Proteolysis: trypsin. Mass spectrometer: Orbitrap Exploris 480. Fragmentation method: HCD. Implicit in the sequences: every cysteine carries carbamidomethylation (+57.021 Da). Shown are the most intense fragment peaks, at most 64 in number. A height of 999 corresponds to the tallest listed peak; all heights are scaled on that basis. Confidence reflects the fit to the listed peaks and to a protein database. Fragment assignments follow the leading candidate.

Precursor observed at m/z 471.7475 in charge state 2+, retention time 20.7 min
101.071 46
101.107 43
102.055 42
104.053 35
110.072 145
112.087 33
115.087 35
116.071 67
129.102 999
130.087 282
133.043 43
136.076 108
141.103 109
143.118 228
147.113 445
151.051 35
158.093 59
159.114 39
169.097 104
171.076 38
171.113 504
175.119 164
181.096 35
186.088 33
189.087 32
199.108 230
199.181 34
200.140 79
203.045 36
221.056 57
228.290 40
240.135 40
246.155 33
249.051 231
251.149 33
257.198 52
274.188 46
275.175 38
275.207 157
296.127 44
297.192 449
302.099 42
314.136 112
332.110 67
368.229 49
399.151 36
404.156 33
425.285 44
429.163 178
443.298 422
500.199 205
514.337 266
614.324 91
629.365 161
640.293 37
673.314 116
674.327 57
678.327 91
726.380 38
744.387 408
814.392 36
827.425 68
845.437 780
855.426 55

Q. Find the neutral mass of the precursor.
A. The m/z less the proton mass (1.00728), all multiplied by 2, is 941.480 Da.

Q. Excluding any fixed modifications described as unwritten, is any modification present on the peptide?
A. No, none.

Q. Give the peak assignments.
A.
  147.113 y1 +K
  275.207 y2 +K
  443.298 y4 +PA
  514.337 y5 +A
  629.365 y6 +D
  744.387 y7 +D
  845.437 y8 +T
  199.108 b2 +PT
  314.136 b3 +D
  429.163 b4 +D
  500.199 b5 +A
  129.102 y1-H2O
  130.087 y1-NH3
  257.198 y2-H2O
  425.285 y4-H2O
  726.380 y7-H2O
  827.425 y8-H2O
  181.096 b2-H2O
  296.127 b3-H2O
  171.113 a2
  141.103 int(AP-CO)
  169.097 int(AP)
  200.140 int(AK)
  240.135 int(APA)
  297.192 int(PAK)
  302.099 int(DDA)
  332.110 int(TDD)
  368.229 int(APAK)
  399.151 int(DDAP)
  101.107 imm. K

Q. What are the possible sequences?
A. PTDDAPAKK 0.99